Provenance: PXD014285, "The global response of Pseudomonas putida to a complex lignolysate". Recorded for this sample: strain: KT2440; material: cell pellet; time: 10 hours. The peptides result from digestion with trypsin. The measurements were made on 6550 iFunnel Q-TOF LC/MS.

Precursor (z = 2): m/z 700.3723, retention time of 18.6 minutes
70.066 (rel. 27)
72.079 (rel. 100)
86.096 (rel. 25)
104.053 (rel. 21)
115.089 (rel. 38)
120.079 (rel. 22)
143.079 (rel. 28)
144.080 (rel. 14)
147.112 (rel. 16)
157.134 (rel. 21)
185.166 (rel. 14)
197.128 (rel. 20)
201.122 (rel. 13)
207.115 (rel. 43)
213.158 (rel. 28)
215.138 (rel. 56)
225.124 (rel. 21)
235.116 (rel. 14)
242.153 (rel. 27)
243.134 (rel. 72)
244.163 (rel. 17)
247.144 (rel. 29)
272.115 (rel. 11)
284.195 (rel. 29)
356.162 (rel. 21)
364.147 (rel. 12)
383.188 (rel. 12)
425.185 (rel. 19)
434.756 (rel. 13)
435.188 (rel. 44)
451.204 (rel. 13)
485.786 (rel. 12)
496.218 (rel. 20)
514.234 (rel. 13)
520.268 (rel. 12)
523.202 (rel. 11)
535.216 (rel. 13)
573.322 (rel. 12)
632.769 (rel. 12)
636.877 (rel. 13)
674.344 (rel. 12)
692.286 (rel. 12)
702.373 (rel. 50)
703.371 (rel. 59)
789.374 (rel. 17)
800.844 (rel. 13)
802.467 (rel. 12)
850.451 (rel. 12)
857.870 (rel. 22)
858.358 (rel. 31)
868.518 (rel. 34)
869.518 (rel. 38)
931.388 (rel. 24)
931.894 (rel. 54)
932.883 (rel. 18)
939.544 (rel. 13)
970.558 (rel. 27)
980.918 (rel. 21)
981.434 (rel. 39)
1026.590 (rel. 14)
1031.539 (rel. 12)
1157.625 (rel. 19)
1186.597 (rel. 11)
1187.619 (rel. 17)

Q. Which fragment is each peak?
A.
- imm P, 70.066
- imm V, 72.079
- imm L/I, 86.096
- imm M, 104.053
- y1+, 147.112
- a2+, 215.138
- b2-H2O+, 225.124
- b2+, 243.134
- y2+, 244.163
- b3-H2O+, 356.162
- y8++, 434.756
- b5-H2O+, 514.234
- y5+, 573.322
- y8+, 868.518
- y9+, 939.544
- y10+, 1026.590
- y11+, 1157.625

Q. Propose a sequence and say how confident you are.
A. EIMSAPVVTVEPK (0.99)

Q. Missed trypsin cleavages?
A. No.

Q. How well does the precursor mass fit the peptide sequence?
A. Referenced to the computed m/z of 700.3787, the error is -9.1 ppm.

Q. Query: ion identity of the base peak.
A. The peak at m/z 72.079 is assigned to imm V, which represents the immonium ion of valine.